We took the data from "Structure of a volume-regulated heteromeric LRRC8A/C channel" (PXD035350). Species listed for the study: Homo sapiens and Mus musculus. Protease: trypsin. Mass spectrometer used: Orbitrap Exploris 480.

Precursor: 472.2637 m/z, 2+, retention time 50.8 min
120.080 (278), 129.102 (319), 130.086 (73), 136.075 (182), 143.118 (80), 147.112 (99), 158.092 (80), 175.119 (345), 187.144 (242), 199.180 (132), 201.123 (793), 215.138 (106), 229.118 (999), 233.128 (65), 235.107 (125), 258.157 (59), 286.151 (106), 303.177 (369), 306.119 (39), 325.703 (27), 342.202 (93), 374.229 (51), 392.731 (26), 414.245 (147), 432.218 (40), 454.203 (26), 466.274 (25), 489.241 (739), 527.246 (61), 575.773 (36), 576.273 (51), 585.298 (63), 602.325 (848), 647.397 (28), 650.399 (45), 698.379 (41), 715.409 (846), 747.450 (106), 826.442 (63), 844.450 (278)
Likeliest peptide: VEILGEQR, very high, 99%
PTMs: none | Formula: C40H70N12O14 | Bonds covered: 7 of 7 | Measured neutral mass: 942.513 Da | Order not shown by the fragments: none
Interpreted peaks: y1 at 175.12, y2 at 303.18, y3 at 432.22, y4 at 489.24, y5 at 602.33, y6 at 715.41, y7 at 844.45, b2 at 229.12, b3 at 342.20, y1-NH3 at 158.09, y2-NH3 at 286.15, y5-NH3 at 585.30, y6-NH3 at 698.38, y7-H2O at 826.44, a2 at 201.12